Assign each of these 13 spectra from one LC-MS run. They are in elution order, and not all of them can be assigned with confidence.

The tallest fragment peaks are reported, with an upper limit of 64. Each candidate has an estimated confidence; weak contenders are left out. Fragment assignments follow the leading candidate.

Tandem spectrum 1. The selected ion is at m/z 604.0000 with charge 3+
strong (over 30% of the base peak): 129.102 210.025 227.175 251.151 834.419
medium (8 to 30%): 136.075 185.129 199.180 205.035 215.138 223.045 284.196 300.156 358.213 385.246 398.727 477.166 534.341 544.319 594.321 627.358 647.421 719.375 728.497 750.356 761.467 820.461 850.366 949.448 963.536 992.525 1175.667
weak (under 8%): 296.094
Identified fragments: {"834.419": "y7", "949.448": "y8", "251.151": "b2", "534.341": "b5", "647.421": "b6", "761.467": "b7", "129.102": "y1-H2O", "284.196": "int. VIA"}
First choice: LHVIALNVDDDESIKK selected as M+1, highly likely

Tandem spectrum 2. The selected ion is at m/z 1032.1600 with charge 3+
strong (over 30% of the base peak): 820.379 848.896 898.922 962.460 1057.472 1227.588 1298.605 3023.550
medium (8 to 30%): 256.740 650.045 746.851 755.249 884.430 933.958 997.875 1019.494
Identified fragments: {"1057.472": "y10", "1227.588": "y12", "1298.605": "y13", "746.851": "b14^2", "820.379": "b15^2", "848.896": "b16^2", "933.958": "b18^2", "962.460": "b19^2"}
First choice: TAENEPVRHGAC[Carbamidomethyl]LGFGVAGLGSSSVSNYEK selected as M+1, about even

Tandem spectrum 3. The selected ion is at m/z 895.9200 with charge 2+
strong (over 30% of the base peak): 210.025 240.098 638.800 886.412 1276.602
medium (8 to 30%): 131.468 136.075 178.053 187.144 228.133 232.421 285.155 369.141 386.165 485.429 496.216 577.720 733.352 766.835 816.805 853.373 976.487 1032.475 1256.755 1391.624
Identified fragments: {"1032.475": "y9", "1276.602": "y11", "638.800": "y11^2", "386.165": "b3", "240.098": "b2-H2O", "369.141": "b3-NH3", "496.216": "b4-H2O", "886.412": "prec-H2O^2", "136.075": "Imm-Y"}
First choice: QEQQPFGSTFC[Carbamidomethyl]YGIK selected as M+1, about even

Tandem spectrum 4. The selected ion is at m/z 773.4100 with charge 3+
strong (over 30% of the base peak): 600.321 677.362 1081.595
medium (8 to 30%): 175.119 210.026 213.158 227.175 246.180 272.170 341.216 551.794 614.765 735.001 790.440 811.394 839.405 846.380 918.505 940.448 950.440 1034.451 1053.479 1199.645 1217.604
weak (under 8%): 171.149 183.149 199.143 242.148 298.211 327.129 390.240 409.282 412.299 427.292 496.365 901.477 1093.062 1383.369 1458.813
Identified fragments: {"175.119": "y1", "677.362": "y5", "790.440": "y6", "918.505": "y7", "496.365": "b4", "1081.595": "b9", "901.477": "y7-NH3", "341.216": "int. IIN"}
First choice: RLIINDNLEC[Carbamidomethyl]GTQIPYIER selected as M+1, highly likely

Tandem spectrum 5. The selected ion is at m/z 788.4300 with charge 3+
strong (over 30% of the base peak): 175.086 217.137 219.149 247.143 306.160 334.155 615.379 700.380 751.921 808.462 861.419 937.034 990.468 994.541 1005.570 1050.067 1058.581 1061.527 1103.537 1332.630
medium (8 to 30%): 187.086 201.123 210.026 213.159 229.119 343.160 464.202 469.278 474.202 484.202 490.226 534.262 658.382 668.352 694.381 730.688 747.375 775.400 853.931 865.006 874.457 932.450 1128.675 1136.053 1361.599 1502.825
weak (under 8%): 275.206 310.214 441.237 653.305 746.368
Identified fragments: {"275.206": "y2", "615.379": "y6", "1128.675": "y11", "1502.825": "y14", "751.921": "y14^2", "808.462": "y15^2", "865.006": "y16^2", "937.034": "y18^2", "994.541": "y19^2", "1058.581": "y20^2", "247.143": "b2", "490.226": "b4", "747.375": "b7", "874.457": "b16^2", "1050.067": "y20-NH3^2", "1103.537": "b10-H2O", "219.149": "a2", "201.123": "int. SL", "469.278": "int. PGSVK"}
First choice: VFQDGSLLC[Carbamidomethyl]TLANSLKPGSVKK selected as M+1, highly likely

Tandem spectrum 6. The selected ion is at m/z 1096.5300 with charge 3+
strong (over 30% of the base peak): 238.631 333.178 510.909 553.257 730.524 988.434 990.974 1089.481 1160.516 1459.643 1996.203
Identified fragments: {"333.178": "y3", "553.257": "y5", "988.434": "y9", "1089.481": "y10", "1160.516": "y11", "1459.643": "y14"}
First choice: GAMVLAANQGPIYNEGQIDLAATNSAYGYGEK selected as M+1, about even or GAMVLAAN[Deamidated]QGPIYNEGQIDLAATNSAYGYGEK, less likely or GAMVLAANQGPIYN[Deamidated]EGQIDLAATNSAYGYGEK, less likely

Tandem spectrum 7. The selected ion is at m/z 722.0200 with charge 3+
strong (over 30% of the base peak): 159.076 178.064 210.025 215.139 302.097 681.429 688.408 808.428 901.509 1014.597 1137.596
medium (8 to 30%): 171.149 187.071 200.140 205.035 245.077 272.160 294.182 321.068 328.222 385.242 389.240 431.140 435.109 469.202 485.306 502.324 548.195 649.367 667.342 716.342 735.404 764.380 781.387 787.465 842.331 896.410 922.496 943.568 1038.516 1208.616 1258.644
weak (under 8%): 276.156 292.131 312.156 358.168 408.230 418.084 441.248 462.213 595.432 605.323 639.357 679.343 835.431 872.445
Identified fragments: {"294.182": "y2", "441.248": "y3", "667.342": "y5", "781.387": "y6", "1038.516": "y8", "1137.596": "y9", "1208.616": "y10", "808.428": "y13^2", "321.068": "b2", "435.109": "b3", "548.195": "b4", "842.331": "b6", "418.084": "b3-NH3", "408.230": "int. IFF"}
First choice: C[Carbamidomethyl]C[Carbamidomethyl]NIFFLAVEKNPEFFK selected as M+1, almost certain

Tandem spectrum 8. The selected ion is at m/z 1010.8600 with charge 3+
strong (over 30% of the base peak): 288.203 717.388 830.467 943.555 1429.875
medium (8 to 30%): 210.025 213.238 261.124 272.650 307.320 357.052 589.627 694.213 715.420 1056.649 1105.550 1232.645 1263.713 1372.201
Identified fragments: {"288.203": "y2", "717.388": "y6", "830.467": "y7", "943.555": "y8", "1056.649": "y9", "715.420": "y12^2", "261.124": "int. PY"}
First choice: MFNSSPIAHVENATTPYLLLIGEKDLR selected as M+1, less likely or MFNSSPIAHVEN[Deamidated]ATTPYLLLIGEKDLR, less likely or MFN[Deamidated]SSPIAHVENATTPYLLLIGEKDLR, less likely

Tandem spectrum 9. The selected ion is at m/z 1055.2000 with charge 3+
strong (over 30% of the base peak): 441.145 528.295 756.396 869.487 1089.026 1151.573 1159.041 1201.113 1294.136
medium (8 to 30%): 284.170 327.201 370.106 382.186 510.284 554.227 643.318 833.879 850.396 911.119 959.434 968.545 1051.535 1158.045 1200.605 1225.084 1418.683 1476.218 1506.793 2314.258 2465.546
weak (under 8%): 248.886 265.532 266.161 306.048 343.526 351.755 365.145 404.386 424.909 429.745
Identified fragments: {"284.170": "y2", "528.295": "y4", "643.318": "y5", "756.396": "y6", "869.487": "y7", "968.545": "y8", "1506.793": "y12", "1200.605": "y20^2", "1418.683": "y23^2", "327.201": "b3", "266.161": "y2-H2O", "1089.026": "b18-H2O^2", "365.145": "int. NSY", "382.186": "int. PFH", "1201.113": "y20^2 iso1"}
First choice: VLNSYWVAEDSTYKFYEVVLIDPFHK selected as M+1, highly likely

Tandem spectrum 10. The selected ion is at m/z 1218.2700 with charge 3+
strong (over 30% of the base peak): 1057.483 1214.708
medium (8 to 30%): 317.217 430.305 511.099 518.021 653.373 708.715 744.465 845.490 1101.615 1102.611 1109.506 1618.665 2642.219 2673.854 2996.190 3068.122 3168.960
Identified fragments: {"317.217": "y3", "430.305": "y4", "744.465": "y7", "1101.615": "y10", "1214.708": "y11", "1057.483": "b9", "1102.611": "y10 iso1"}
First choice: LNTLRDDNDPSQTFEGENFMILQQTSNILLGK selected as M+1, about even or LNTLRDDNDPSQTFEGEN[Deamidated]FMILQQTSNILLGK, less likely

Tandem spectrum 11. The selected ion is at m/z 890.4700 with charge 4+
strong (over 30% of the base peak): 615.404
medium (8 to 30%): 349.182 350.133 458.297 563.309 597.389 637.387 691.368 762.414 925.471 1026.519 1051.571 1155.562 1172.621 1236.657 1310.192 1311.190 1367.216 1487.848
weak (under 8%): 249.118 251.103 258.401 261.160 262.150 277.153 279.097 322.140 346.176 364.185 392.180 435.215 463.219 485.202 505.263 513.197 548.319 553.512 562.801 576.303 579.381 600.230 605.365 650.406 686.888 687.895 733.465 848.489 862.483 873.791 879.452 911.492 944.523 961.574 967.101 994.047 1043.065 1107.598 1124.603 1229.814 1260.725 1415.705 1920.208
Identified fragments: {"458.297": "y4", "605.365": "y5", "733.465": "y6", "848.489": "y7", "961.574": "y8", "687.895": "y12^2", "1487.848": "y13", "862.483": "y15^2", "1107.598": "y19^2", "1236.657": "y21^2", "1310.192": "y22^2", "873.791": "y22^3", "911.492": "y23^3", "364.185": "b3", "346.176": "b3-H2O"}
First choice: ISYADYILFEELDVYHVLDANILDKFPTLK selected as M+1, more likely than not or ISYADYILFEELDVYHVLDAN[Deamidated]ILDKFPTLK, less likely

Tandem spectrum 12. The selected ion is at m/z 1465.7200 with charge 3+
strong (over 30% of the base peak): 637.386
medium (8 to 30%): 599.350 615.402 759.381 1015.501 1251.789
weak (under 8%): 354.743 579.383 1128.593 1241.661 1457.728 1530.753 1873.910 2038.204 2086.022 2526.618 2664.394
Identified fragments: {"599.350": "y5", "759.381": "y6", "1015.501": "y8", "1128.593": "y9", "1241.661": "y10", "1457.728": "y12", "1873.910": "y16"}
First choice: FLGPEIFFHPEFC[Carbamidomethyl]NPEFTTPISDTIDTLIQQC[Carbamidomethyl]PIDVR selected as M+1, about even or FLGPEIFFHPEFC[Carbamidomethyl]N[Deamidated]PEFTTPISDTIDTLIQQC[Carbamidomethyl]PIDVR, less likely

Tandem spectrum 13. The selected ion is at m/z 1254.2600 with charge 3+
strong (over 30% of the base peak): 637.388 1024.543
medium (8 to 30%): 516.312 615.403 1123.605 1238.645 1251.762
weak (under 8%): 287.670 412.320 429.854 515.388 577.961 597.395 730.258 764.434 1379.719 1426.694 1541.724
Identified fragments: {"516.312": "y4", "764.434": "y6", "1024.543": "y8", "1123.605": "y9", "1238.645": "y10", "1426.694": "y12", "1541.724": "y13"}
First choice: EKADFLLEEYYNTFVNELDGMDVPYTFQQLK selected as M+1, less likely or EKADFLLEEYYN[Deamidated]TFVNELDGMDVPYTFQQLK, less likely or EKADFLLEEYYNTFVN[Deamidated]ELDGMDVPYTFQQLK, less likely

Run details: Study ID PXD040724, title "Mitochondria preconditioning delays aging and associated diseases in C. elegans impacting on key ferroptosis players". Sample from Caenorhabditis elegans. Sample conditions: material: whole worms; extract: tryptic digest of worm lysate. The proteins were cleaved with trypsin. What were the spectra measured on? Q Exactive.